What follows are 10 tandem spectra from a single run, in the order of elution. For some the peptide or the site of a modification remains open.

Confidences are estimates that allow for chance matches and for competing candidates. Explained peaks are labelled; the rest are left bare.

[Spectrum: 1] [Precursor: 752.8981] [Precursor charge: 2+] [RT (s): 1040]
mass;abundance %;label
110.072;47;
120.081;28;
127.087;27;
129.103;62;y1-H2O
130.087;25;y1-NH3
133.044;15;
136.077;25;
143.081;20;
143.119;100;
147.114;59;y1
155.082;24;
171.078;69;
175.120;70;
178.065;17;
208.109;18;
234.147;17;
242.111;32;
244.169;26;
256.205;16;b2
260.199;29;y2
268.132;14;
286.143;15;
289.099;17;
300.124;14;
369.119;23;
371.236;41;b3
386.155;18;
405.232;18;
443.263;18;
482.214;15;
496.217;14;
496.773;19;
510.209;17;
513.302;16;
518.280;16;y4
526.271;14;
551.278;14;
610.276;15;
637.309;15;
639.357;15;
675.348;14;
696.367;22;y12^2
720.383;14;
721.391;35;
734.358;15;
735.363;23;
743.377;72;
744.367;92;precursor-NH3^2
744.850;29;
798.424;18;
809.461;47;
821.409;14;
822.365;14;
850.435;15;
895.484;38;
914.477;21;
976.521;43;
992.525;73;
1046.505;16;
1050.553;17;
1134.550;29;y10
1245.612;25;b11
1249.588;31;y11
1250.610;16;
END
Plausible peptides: {"LK[Methyl]DGEETTVEEIK": "about even"}

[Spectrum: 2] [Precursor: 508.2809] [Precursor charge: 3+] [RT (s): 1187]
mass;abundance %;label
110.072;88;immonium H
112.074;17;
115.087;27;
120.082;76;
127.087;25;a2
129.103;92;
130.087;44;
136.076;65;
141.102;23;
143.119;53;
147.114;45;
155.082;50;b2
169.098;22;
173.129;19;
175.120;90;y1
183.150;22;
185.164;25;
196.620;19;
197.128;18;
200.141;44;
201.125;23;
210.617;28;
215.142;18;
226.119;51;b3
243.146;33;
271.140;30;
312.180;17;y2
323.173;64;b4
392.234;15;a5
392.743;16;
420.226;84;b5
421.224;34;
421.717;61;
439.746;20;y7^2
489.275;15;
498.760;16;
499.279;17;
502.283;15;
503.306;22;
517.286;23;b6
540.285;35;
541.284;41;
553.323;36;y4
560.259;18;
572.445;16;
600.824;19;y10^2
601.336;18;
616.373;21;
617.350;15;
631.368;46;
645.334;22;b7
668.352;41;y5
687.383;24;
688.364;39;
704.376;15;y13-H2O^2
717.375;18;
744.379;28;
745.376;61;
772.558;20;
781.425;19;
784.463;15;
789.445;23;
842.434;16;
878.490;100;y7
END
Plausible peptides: {"PGAPPPQPLDLQHR": "almost certain"}

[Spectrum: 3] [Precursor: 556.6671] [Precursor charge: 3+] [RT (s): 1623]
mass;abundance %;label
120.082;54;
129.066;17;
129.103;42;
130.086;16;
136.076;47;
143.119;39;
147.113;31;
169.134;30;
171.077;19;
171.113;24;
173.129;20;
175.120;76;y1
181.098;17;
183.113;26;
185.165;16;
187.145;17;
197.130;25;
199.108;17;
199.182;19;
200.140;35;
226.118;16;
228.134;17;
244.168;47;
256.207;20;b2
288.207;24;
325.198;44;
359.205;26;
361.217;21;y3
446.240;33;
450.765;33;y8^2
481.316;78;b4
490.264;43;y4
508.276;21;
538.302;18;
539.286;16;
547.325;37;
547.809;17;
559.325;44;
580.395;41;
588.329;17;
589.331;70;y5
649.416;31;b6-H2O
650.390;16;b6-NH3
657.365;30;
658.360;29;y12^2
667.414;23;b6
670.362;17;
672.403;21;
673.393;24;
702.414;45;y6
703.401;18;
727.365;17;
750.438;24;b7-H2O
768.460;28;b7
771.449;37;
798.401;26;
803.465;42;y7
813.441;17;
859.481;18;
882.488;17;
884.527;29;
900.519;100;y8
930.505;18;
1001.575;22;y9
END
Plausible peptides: {"K[Dimethyl]VPQVSTPTLVEVSR": "about even"}

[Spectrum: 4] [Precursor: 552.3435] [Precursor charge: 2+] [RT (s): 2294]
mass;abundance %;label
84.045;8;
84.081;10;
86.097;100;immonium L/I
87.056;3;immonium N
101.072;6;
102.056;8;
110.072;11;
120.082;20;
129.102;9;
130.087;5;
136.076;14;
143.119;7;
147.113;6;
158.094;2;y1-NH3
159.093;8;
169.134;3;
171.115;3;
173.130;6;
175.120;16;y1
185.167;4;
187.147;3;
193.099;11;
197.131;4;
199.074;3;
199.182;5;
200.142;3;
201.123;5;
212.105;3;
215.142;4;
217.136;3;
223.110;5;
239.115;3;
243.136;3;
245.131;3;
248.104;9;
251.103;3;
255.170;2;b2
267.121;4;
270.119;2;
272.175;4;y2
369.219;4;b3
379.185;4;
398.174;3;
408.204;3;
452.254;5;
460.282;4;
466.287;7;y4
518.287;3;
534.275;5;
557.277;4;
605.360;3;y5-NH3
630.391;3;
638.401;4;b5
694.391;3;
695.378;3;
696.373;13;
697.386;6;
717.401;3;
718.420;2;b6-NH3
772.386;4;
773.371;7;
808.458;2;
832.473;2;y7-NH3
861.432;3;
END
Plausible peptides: {"[Formyl]-LLNIRPPPR": "about even"}

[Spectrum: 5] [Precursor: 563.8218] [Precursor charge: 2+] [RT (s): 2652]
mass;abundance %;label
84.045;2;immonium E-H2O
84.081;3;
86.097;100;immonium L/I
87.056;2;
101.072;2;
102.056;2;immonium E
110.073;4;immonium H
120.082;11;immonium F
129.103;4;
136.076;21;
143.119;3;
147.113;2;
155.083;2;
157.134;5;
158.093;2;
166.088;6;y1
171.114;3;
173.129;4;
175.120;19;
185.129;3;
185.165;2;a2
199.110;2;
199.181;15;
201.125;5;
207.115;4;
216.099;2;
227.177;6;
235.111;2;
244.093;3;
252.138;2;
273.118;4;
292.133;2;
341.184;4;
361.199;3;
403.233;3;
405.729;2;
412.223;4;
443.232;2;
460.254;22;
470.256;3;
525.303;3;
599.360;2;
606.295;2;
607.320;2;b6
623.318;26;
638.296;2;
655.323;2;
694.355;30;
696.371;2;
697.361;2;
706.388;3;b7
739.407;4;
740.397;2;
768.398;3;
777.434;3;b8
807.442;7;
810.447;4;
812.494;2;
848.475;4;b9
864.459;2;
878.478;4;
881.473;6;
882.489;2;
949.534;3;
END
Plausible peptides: {"VLAEHGVAALF": "about even"}

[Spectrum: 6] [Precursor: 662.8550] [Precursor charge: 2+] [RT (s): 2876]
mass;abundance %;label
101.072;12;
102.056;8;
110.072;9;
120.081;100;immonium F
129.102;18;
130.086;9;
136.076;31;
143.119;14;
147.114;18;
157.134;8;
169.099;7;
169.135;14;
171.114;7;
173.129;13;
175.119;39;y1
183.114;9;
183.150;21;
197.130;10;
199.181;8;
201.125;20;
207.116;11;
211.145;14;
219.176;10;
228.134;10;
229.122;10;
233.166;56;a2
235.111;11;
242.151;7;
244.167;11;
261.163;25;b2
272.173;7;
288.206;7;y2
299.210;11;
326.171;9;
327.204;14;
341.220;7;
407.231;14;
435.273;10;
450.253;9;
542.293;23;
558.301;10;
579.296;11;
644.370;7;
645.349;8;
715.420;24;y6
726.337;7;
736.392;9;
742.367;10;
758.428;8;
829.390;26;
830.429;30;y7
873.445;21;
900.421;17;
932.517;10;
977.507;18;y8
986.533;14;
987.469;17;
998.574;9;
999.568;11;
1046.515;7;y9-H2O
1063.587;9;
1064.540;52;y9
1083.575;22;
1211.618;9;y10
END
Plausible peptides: {"IFSFDGK[Formyl]DVLR": "highly likely"}

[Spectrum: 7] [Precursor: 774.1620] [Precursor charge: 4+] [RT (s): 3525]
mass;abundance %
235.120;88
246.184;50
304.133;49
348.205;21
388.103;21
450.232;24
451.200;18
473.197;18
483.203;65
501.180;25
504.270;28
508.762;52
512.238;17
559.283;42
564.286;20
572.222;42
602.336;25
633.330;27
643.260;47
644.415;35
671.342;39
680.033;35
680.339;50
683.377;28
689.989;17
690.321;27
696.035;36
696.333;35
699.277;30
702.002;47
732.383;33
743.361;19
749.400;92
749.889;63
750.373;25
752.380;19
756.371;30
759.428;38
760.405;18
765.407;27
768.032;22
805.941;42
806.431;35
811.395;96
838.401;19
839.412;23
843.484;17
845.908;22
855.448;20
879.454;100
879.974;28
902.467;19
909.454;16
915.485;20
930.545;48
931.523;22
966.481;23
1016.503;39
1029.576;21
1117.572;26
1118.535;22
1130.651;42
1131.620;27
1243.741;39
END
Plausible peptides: unidentified

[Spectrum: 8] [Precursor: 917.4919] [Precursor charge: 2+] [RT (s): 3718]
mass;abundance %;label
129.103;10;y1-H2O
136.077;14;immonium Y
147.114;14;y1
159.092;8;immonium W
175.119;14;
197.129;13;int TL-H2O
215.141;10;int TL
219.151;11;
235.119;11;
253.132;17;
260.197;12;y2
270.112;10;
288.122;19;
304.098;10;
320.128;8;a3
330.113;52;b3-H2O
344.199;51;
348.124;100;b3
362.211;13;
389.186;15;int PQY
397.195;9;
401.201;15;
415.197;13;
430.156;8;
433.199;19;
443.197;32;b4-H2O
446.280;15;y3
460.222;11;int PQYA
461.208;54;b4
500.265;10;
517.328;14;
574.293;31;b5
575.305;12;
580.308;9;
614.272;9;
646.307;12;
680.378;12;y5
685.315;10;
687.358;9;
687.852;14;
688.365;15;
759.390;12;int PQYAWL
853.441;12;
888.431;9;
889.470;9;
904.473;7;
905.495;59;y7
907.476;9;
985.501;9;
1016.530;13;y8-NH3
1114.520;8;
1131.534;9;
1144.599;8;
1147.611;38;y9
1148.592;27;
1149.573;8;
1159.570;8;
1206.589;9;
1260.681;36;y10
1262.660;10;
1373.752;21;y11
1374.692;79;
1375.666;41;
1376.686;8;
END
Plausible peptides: {"[Formyl]-MSTLLINQPQYAWLK": "highly likely"}

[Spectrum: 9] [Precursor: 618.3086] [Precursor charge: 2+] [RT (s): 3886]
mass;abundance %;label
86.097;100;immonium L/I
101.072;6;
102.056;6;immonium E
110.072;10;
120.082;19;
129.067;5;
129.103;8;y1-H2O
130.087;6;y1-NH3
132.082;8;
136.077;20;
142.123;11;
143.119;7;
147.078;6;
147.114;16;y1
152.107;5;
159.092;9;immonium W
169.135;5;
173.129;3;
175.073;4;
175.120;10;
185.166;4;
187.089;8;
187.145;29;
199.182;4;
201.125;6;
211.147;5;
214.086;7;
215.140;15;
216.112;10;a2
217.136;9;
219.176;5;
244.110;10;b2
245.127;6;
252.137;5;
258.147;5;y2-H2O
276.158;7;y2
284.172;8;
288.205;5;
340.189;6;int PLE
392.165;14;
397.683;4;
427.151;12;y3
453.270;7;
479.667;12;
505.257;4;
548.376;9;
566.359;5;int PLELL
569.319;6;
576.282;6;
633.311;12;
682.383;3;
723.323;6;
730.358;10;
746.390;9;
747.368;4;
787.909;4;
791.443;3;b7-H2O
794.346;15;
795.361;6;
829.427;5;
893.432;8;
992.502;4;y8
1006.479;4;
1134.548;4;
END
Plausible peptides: {"GWPLELLC[Trioxidation]EK": "about even"}

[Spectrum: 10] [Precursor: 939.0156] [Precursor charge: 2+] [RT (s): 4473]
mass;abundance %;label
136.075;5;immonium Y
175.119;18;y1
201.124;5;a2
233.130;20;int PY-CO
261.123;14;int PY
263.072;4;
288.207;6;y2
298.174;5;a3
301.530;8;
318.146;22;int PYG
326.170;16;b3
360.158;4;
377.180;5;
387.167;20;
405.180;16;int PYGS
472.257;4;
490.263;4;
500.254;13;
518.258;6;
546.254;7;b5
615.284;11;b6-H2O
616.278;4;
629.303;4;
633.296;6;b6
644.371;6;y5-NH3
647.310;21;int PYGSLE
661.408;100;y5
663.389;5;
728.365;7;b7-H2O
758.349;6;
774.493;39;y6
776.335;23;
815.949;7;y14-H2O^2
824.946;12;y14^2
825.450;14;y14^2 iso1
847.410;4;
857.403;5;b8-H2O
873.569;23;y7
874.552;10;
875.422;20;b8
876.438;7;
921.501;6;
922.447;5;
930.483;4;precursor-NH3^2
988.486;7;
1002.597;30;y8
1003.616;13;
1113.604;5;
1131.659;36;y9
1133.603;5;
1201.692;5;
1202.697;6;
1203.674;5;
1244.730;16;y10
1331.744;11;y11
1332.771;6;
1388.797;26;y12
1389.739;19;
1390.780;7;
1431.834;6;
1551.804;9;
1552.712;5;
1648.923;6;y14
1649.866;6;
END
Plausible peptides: {"[Formyl]-SIPYGSLEEVIPYLIR": "highly likely"}

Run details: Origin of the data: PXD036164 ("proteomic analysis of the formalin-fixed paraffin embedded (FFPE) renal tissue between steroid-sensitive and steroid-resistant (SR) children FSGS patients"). Sample: Homo sapiens. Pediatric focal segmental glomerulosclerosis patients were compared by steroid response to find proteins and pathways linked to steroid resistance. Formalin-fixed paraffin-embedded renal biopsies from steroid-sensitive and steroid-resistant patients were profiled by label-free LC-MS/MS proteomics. Recorded for this sample: material: kidney biopsy, formalin-fixed paraffin-embedded; clinical group: focal segmental glomerulosclerosis (children). The peptides come from proteins digested with trypsin. Fragment spectra were generated by HCD and measured on Q Exactive HF.